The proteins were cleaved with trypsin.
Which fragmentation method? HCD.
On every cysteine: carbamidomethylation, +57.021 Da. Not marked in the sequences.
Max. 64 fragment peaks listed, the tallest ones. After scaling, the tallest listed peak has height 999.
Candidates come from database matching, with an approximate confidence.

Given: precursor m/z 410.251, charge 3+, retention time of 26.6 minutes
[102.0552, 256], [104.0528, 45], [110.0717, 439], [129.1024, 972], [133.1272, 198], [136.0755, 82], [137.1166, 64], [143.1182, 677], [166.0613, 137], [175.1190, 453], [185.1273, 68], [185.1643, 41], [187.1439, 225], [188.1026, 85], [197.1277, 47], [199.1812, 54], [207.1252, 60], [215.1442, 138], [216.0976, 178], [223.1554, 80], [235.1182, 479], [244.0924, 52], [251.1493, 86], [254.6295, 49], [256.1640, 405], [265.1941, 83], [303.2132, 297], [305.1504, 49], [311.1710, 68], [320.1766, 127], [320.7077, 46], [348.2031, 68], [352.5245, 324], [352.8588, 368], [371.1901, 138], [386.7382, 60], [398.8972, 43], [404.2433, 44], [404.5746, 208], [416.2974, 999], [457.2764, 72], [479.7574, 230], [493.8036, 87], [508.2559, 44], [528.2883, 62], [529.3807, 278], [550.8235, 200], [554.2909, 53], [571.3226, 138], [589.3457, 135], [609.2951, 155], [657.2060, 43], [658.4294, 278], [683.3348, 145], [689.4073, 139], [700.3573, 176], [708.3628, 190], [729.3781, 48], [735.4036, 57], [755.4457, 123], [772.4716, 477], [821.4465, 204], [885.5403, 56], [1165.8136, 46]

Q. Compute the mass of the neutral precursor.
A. Applying (m/z − 1.00728) × 3 yields 1227.731 Da.

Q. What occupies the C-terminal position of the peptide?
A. R = arginine.

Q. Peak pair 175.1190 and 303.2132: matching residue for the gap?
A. With a residue mass of 128.0950, lysine (K) matches the gap of 128.0942.

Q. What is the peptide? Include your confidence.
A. KNTINEIIKR
Assignment confidence: 99%

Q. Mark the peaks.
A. 175.1190: y1, 303.2132: y2, 416.2974: y3, 529.3807: y4, 265.1941: y4²⁺, 658.4294: y5, 772.4716: y6, 386.7382: y6²⁺, 493.8036: y8²⁺, 550.8235: y9²⁺, 457.2764: b4, 571.3226: b5, 700.3573: b6, 320.7077: y5-H2O²⁺, 755.4457: y6-NH3, 554.2909: b5-NH3, 683.3348: b6-NH3, 404.2433: prec-H2O³⁺, 404.5746: prec-NH3³⁺, 102.0552: immonium E

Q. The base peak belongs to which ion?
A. The annotation at m/z 416.2974 is y3, which stands for the last 3 residues (IKR), charge 1+.

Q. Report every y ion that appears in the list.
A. y1, y2, y3, y4, y5, y6, y8 and y9.

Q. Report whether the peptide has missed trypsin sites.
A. 2, after K1 and K9.

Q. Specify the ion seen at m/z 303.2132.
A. The peak at m/z 303.2132 is y2: the last 2 residues (KR), charge 1+.